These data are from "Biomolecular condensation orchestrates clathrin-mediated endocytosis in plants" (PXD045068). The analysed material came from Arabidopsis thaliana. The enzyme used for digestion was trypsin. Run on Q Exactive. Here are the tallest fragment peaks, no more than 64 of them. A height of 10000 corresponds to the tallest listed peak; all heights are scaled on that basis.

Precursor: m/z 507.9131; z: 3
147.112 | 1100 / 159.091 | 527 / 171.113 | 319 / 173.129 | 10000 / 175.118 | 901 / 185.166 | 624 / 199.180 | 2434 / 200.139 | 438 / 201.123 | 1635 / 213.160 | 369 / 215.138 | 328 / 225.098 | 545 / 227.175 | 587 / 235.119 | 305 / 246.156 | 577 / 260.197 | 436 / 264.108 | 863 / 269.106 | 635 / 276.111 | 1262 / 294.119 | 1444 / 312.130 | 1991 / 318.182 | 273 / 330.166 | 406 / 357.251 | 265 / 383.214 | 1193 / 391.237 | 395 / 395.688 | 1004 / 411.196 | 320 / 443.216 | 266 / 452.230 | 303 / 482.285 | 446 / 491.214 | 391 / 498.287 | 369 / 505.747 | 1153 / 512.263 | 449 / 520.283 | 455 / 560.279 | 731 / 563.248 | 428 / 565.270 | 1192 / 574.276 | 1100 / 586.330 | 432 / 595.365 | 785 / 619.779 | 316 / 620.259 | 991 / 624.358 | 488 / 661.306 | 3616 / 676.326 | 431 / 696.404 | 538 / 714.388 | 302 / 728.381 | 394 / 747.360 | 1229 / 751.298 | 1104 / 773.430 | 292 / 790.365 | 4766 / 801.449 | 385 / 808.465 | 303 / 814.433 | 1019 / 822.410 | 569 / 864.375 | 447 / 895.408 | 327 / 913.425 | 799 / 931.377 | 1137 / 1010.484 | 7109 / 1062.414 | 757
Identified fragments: 147.112 = y(1), 260.197 = y(2), 391.237 = y(3), 520.283 = y(4), 913.425 = y(7), 1010.484 = y(8), 505.747 = y(8)²⁺, 574.276 = y(9)²⁺, 661.306 = y(11)²⁺, 201.123 = b(2), 565.270 = y(9)-H2O²⁺, 173.129 = a(2), 225.098 = internal SH, 235.119 = internal HP, 294.119 = internal SSH-H2O, 312.130 = internal SSH, 411.196 = internal VSSH, 491.214 = internal PTYE, 620.259 = internal PTYEE, 751.298 = internal PTYEEM
First choice: TVSSHPTYEEMIK
Match probability: 99%
Mods: none
Precursor mass error: -0.4 ppm
Intensity explained: 54%
Backbone bonds with an ion: 8 of 12
Neutral mass: 1520.717 Da